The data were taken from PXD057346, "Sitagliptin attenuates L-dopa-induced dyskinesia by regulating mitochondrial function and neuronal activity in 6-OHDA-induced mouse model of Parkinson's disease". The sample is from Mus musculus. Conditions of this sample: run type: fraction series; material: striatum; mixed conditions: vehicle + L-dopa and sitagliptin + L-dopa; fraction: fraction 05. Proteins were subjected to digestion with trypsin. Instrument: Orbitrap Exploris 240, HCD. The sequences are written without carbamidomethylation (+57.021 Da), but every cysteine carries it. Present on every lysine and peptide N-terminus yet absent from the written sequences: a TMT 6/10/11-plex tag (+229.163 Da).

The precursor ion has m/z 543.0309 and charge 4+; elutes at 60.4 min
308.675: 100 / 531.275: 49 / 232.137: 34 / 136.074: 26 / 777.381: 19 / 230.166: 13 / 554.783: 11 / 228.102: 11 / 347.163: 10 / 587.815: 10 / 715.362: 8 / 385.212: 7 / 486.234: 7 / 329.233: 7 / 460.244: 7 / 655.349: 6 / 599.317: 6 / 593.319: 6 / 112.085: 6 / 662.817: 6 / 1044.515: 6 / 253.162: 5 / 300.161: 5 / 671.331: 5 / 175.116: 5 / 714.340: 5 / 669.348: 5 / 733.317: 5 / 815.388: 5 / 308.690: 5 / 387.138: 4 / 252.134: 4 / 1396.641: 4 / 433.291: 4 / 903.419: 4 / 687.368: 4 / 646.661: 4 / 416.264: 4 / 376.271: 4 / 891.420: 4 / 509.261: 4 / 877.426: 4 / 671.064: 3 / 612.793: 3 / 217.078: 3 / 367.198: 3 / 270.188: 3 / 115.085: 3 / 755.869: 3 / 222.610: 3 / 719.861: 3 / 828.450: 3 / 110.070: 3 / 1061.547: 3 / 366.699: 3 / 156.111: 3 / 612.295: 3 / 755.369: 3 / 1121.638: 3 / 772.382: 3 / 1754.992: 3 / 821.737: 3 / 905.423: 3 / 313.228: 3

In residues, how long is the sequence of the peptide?
Residues: 16.

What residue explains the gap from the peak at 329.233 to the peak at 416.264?
A residue mass of 87.032, that of serine (S), matches the observed gap of 87.031.

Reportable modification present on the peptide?
No, none to report.

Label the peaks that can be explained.
imm(R-NH3) = 112.09 | imm(Y) = 136.07 | y1 = 175.12 | internal TD = 217.08 | cleaved tag = 230.17 | y2 = 232.14 | y4++ = 252.13 | internal RI = 270.19 | y5-NH3++ = 300.16 | y5++ = 308.68 | b1 = 329.23 | y3 = 347.16 | b4++ = 366.70 | internal DLR = 385.21 | b2 = 416.26 | y4-NH3 = 486.23 | b7++ = 531.28 | y9++ = 554.78 | b8++ = 587.82 | y5-NH3 = 599.32 | y10++ = 612.30 | y10++ M+1 = 612.79 | b14+++ = 646.66 | y11++ = 662.82 | b9++ = 669.35 | y6-NH3 = 714.34 | b4-NH3 = 715.36 | b11++ = 777.38 | y7-NH3 = 815.39 | b5-NH3 = 828.45 | y14++ = 877.43 | b7-NH3 = 1044.52 | b7 = 1061.55

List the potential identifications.
VSCRITDLYTDLRDGR 99%

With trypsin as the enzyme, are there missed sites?
Cleavage did not occur after R4 and R13; the total is 2.

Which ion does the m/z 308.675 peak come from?
m/z 308.675 = y5++; the last 5 residues (LRDGR), charge 2+.

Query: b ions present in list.
b1, b2, b4, b7, b8, b9, b11 and b14.